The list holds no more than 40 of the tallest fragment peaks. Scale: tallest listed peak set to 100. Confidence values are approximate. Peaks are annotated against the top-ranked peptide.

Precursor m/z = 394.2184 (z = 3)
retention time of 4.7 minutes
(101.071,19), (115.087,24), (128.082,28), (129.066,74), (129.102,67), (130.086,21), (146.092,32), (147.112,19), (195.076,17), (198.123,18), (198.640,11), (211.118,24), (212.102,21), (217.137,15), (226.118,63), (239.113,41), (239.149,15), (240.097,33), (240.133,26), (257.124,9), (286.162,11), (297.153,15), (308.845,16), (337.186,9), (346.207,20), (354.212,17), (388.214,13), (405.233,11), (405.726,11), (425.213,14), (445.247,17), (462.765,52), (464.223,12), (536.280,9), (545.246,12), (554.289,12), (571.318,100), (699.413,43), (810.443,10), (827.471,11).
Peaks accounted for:
147.11 → y1
346.21 → y3
571.32 → y5
286.16 → y5++
699.41 → y6
827.47 → y7
462.77 → y8++
308.85 → y8+++
257.12 → b2
129.10 → y1-H2O
130.09 → y1-NH3
554.29 → y5-NH3
810.44 → y7-NH3
405.73 → y7-NH3++
239.11 → b2-H2O
240.10 → b2-NH3
464.22 → b4-H2O
297.15 → b5-NH3++
101.07 → a1
388.21 → p-H2O+++
198.12 → internal QP-CO
226.12 → internal QP
354.21 → internal PQK
425.21 → internal PQAQ
Candidates, best first: {"QQPQKPQAQK": "99%"}
Modifications: none; Chemical formula: C50H85N17O16; Matched intensity: 65%; From protein: Protein RRP5 homolog (PDCD11, Q14690); Taxon: Homo sapiens; Precursor neutral mass: 1179.633 Da

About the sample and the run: Taxonomy: Homo sapiens. The sample: strain: HEK293; material: cells; extract: total proteome; method: SILAC labelling; fraction: 02. Cleavage enzyme: trypsin. Fragmentation: HCD.